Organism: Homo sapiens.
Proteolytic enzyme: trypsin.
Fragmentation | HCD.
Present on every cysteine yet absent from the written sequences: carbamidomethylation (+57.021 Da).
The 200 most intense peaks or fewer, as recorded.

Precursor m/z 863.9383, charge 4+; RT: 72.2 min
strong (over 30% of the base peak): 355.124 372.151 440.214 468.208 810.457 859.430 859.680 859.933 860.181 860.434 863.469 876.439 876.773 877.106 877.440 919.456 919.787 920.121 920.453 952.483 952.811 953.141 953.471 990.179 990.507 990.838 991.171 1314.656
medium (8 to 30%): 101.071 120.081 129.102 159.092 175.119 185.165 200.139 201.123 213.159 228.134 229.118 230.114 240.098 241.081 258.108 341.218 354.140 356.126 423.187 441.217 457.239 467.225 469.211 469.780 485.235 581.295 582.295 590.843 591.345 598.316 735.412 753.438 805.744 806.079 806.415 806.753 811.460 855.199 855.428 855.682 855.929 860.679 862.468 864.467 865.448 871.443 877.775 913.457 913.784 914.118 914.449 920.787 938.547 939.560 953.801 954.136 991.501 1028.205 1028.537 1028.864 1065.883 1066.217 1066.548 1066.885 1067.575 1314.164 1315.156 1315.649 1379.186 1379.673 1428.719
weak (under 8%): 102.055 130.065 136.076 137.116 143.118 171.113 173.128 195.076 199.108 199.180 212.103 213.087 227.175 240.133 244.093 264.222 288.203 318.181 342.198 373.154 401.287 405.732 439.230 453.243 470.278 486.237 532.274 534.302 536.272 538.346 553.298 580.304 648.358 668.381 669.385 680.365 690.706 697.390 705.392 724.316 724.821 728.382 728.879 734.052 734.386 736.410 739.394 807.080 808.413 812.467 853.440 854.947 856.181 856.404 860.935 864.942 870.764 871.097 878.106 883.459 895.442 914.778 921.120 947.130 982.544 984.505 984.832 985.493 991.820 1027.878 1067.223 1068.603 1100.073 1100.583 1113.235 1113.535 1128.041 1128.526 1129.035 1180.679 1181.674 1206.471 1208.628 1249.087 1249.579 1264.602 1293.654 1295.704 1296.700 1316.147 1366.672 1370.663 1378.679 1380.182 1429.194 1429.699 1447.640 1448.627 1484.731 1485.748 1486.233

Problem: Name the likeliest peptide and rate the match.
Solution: QENILVEPDTDEQRDYVIDLEKGSQHLIR
Assignment confidence: secure
Other candidates: none in contention

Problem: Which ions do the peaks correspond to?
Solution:
859.933 precursor-NH3++++ iso1
876.773 y_22+++ iso1
990.507 y_25+++ iso1
859.680 precursor-NH3++++
990.838 y_25+++ iso2
952.811 y_24+++ iso1
877.106 y_22+++ iso2
953.141 y_24+++ iso2
919.787 y_23+++ iso1
860.181 precursor-NH3++++ iso2
876.439 y_22+++
920.121 y_23+++ iso2
991.171 y_25+++ iso3
952.483 y_24+++
859.430 precursor-H2O++++
990.179 y_25+++
468.208 b_4-NH3
919.456 y_23+++
355.124 b_3-NH3
810.457 y_7
877.440 y_22+++ iso3
953.471 y_24+++ iso3
860.434 precursor-NH3++++ iso3
920.453 y_23+++ iso3
1314.656 y_22++ iso1
372.151 b_3
1315.156 y_22++ iso2
258.108 b_2
581.295 b_5-NH3
1314.164 y_22++
938.547 y_8
811.460 y_7 iso1
1066.548 y_27+++ iso2
485.235 b_4
469.780 y_8++
1066.217 y_27+++ iso1
590.843 y_10++
230.114 a_2
175.119 y_1
806.079 y_20+++ iso1
185.165 int. LV-CO
1315.649 y_22++ iso3
241.081 b_2-NH3
200.139 int. NI-CO
228.134 int. NI
1066.885 y_27+++ iso3
467.225 b_4-H2O
806.415 y_20+++ iso2
469.211 b_4-NH3 iso1
1028.537 y_26+++ iso2
805.744 y_20+++
1379.186 y_23++ iso1
213.159 int. LV
240.098 b_2-H2O
341.218 int. NIL
101.071 a_1
354.140 b_3-H2O
582.295 b_5-NH3 iso1
1028.205 y_26+++ iso1
1028.864 y_26+++ iso3
457.239 a_4
591.345 y_10++ iso1
201.123 int. VE-CO
356.126 b_3-NH3 iso1
753.438 y_6
1065.883 y_27+++
806.753 y_20+++ iso3
229.118 int. VE
598.316 b_5
470.278 y_8++ iso1
244.093 int. EN
680.365 b_6-NH3
136.076 immonium Y
405.732 y_7++
1378.679 y_23++
1128.526 b_19-NH3++
213.087 int. PD
1295.704 y_11
580.304 b_5-H2O
1180.679 y_10
1129.035 b_19-NH3++ iso1
227.175 int. IL
1296.700 y_11 iso1
812.467 y_7 iso2
486.237 b_4 iso1
697.390 b_6
373.154 b_3 iso1
1027.878 y_26+++
102.055 immonium E
538.346 y_4
534.302 y_9++
1100.073 y_18++
288.203 y_2
808.413 b_7-H2O
199.180 int. IL-CO
648.358 y_11++
1100.583 y_18++ iso1
401.287 y_3
1249.579 b_21-H2O++ iso1
690.706 y_17+++
1249.087 b_21-H2O++
1181.674 y_10 iso1

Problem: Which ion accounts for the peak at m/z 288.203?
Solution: The signal at m/z 288.203 corresponds to y_2, namely the last 2 residues (IR), charge 1+.

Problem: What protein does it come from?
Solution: DNA replication complex GINS protein SLD5 (GINS4, Q9BRT9), residues 179 to 207.

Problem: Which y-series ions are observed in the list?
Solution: y1, y2, y3, y4, y6, y7, y8, y9, y10, y11, y17, y18, y20, y22, y23, y24, y25, y26 and y27.